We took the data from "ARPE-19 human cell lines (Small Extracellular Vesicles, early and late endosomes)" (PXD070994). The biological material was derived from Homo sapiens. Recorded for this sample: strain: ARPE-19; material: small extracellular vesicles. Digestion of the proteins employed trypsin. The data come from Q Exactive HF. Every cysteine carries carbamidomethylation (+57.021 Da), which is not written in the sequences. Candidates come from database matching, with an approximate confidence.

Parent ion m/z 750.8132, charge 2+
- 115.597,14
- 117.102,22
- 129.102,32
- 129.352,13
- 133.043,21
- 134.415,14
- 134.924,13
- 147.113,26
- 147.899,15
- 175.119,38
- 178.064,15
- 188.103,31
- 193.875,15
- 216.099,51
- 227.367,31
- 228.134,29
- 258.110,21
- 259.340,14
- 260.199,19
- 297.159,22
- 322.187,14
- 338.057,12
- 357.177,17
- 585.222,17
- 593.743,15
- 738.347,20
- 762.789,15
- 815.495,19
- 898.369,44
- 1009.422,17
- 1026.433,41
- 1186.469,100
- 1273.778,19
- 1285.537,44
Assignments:
175.119 → y1
322.187 → y2
738.347 → y6
898.369 → y7
1026.433 → y8
1186.469 → y9
593.743 → y9^2
1285.537 → y10
216.099 → b2
1009.422 → y8-NH3
585.222 → y9-NH3^2
297.159 → b3-H2O
188.103 → a2
133.043 → imm C(cam)
Proposed peptide: NTVCQCEEGTFR (high)
Error: -1.0 ppm | Share of listed intensity explained: 56% | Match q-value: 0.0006 | From protein: Tumor necrosis factor receptor superfamily member 10B (TNFRSF10B, O14763) | Residues: 134-145 | Organism: Homo sapiens | Precursor neutral mass: 1499.612 Da | Stretches of unproven order: N1-T2, E7-T10